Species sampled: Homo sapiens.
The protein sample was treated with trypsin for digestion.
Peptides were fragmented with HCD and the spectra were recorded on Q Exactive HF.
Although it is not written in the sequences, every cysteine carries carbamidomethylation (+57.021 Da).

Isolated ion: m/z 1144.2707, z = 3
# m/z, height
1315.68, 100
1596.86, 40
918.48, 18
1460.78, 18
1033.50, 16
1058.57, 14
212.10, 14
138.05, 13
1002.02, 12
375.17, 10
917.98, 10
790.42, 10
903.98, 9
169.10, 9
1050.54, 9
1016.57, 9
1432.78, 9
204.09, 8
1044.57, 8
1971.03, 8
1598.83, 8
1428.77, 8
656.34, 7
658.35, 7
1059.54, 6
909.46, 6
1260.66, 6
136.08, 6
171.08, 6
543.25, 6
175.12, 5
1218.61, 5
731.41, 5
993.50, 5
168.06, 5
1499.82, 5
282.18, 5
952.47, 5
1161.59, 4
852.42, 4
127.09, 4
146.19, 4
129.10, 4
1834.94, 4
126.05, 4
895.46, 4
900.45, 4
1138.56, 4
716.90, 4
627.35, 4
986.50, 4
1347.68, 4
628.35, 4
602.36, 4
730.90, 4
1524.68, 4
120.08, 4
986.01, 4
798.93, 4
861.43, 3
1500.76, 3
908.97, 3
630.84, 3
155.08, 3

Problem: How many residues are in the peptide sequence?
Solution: It contains 31 residues.

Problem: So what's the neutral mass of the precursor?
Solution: Neutral mass: 3429.790 Da; formula: (m/z − 1.00728) × 3.

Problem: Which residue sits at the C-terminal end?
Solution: Arginine, i.e. R.

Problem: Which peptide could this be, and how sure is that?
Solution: VRVNSAYQDKVSLPNYPAIPSDATLEVQSLR (99%)

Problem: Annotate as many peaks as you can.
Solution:
y1	175.12
y5	602.36
y6	731.41
y9	1016.57
y11	1218.61
y12	1315.68
y12^2	658.35
y13	1428.77
y14	1499.82
y15	1596.86
y15^2	798.93
y18	1971.03
y18^2	986.01
b6	627.35
b7	790.42
b8	918.48
b9	1033.50
b10	1161.59
b11	1260.66
b11^2	630.84
b12	1347.68
b13	1460.78
b13^2	730.90
b16	1834.94
b16^2	917.98
b18^2	1002.02
b19^2	1058.57
b2-17^2	120.08
b16-18^2	908.97
b16-17^2	909.46
b18-17^2	993.50
a13	1432.78
internal PA	169.10
internal PN	212.10
internal PAI	282.18
internal PNY	375.17
internal PNYPA	543.25
internal PNYPAI	656.34
imm(Y)	136.08